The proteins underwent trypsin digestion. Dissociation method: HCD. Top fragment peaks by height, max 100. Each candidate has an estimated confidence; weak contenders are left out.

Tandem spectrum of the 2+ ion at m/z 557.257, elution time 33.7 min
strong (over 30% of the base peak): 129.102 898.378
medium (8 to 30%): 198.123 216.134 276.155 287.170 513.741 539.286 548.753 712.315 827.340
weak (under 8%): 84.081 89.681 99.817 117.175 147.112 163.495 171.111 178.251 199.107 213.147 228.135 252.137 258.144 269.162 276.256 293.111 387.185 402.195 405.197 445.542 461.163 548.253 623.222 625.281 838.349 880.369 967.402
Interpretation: SKADSGYEEK
Posterior probability: 0.99
Theoretical neutral mass: 1112.4986 Da | Backbone bonds with an ion: 8 of 9 | Neutral mass: 1112.499 Da
Fragment matches:
898.38 y8
129.10 y1-H2O
216.13 b2
827.34 y7
712.32 y6
513.74 y9 2+
287.17 b3
276.16 y2
198.12 b2-H2O
625.28 y5
147.11 y1
258.14 y2-H2O
402.20 b4
548.25 prec-H2O 2+
84.08 immonium K-NH3
405.20 y3
199.11 b2-NH3
838.35 b8
880.37 y8-H2O
967.40 b9
269.16 b3-H2O
387.19 y3-H2O
293.11 internal YE